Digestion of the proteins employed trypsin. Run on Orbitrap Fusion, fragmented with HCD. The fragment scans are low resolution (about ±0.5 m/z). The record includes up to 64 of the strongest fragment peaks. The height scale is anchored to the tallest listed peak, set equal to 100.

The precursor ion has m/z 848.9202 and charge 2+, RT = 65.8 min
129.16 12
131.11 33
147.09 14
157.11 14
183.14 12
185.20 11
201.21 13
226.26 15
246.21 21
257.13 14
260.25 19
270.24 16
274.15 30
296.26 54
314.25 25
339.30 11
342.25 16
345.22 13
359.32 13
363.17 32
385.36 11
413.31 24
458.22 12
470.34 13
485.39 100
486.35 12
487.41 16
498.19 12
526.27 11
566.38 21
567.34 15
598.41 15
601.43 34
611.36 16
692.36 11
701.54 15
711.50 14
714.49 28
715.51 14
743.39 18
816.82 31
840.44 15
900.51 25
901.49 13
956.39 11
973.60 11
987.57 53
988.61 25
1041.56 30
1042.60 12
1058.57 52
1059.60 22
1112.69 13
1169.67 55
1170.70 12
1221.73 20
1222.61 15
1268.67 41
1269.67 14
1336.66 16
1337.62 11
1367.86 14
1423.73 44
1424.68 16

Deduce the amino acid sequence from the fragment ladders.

With a charge of 2+, the precursor at m/z 848.9202 amounts to 1695.826 Da as a neutral molecule.

Here is the y series, read from the C-terminus and starting from water plus a proton (19.018):
y1 147.09: +128.07 = K/Q
y2 260.25: +113.16 = L/I
y3 359.32: +99.07 = V
y 487.41: +128.09 = maybe K/Q, or A + G; order not shown
y 601.43: +114.02 = N
y 714.49: +113.06 = L/I
y 900.51: +186.02 = W
y 987.57: +87.06 = S
y 1058.57: +71.00 = A
y 1221.73: +163.16 = Y
y 1336.66: +114.93 = D
y 1423.73: +87.07 = S
MH+ minus the last y ion: 273.10 = maybe C(+57.02) + L/I, or S + W; order not shown

These singly charged ions give only part of the sequence: [273.10 Da]SDYASWLN[128.09 Da]VL(K/Q). Leu and Ile weigh the same, so both are written L.

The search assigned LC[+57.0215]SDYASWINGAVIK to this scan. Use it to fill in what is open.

273.10 = LC[+57.0215] (calculated 273.115)
128.09 = GA (calculated 128.059)
Its calculated mass is 1695.829 Da, and the precursor gives 1695.826.

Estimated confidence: high, 99%
Fragment assignments: y1-H2O at 129.16, y1 at 147.09, a2 at 246.21, y2 at 260.25, b2 at 274.15, y3-NH3 at 342.25, y3 at 359.32, y4-NH3 at 413.31, b4-H2O at 458.22, y5-NH3 at 470.34, y9-H2O^2 at 485.39, y5 at 487.41, y6 at 601.43, y11^2 or a5 at 611.36, b6-H2O at 692.36, y7 at 714.49, y7 M+1 at 715.51, y8 at 900.51, y8 M+1 at 901.49, y9 at 987.57, y9 M+1 at 988.61, y10-NH3 at 1041.56, y10-NH3 M+1 at 1042.60, y10 at 1058.57, y10 M+1 at 1059.60, y11 at 1221.73, y11 M+1 at 1222.61, y12 at 1336.66, y12 M+1 at 1337.62, y13 at 1423.73, y13 M+1 at 1424.68